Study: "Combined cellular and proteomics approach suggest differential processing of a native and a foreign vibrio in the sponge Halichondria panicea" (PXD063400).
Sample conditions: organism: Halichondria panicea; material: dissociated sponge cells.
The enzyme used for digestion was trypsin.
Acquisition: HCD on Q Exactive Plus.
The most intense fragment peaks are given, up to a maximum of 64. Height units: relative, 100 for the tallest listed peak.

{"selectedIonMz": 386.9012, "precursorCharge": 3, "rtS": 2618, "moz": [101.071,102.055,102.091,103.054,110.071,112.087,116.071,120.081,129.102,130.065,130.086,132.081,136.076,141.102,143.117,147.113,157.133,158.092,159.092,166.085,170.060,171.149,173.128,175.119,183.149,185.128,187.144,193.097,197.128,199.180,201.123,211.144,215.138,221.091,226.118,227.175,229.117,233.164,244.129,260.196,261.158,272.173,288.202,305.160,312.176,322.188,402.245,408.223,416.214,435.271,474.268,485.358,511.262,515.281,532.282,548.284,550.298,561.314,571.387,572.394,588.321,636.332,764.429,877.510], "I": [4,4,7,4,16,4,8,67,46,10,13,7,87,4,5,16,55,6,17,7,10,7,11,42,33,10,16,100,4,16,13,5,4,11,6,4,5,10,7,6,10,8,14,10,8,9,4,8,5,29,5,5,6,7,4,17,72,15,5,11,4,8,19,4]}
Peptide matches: {"AIPIKDIFNK": "99%"}
Modifications: none; Molecular formula: C55H91N13O14; Theoretical neutral mass: 1157.6808 Da; Share of listed intensity explained: 26%; Backbone bonds with an ion: 7 of 9; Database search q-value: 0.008; Measured neutral mass: 1157.682 Da; Stretches of unproven order: A1-I2, D6-I7
Assigned peaks: {"F immonium": 120.081, "y1-H2O": 129.102, "y1-NH3": 130.086, "y1": 147.113, "a2": 157.133, "b2": 185.128, "y2-NH3": 244.129, "y2": 261.158, "y3": 408.223, "y5": 636.332, "y6": 764.429, "y7": 877.510}